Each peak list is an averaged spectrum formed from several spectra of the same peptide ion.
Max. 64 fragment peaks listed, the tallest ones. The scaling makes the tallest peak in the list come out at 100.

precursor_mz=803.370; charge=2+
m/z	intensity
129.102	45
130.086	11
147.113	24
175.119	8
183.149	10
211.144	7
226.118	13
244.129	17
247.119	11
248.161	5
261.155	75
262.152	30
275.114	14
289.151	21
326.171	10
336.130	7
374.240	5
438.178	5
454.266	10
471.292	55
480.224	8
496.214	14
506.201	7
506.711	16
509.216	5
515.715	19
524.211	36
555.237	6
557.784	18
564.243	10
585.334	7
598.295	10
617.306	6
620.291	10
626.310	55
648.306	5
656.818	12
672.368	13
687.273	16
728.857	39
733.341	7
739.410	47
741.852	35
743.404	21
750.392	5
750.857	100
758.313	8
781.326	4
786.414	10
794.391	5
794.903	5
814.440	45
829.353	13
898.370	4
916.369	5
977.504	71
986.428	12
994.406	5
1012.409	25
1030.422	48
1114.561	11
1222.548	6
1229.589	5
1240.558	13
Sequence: STM[Carbamidomethyl]DHYAASNPLNK
Posterior probability: 75%
Also possible: [Carbamidomethyl]-STMDHYAASNPLNK - 20%
The doubt is over which residue is modified.
Taxon: Escherichia coli
Peak annotations for the first candidate: y(1)-H2O (129.102) | y(1)-NH3 (130.086) | y(1) (147.113) | int PL-CO (183.149) | int PL (211.144) | y(2)-NH3 (244.129) | y(2) (261.155) | y(3) (374.240) | y(4)-NH3 (454.266) | y(4) (471.292) | y(10)^2+ (557.784) | y(5) (585.334) | y(6) (672.368) | y(7) (743.404) | y(8) (814.440) | b(8)-H2O (916.369) | y(9) (977.504) | y(10) (1114.561) | y(11) (1229.589)

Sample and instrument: Taxonomy: Escherichia coli. The method of fragmentation was HCD.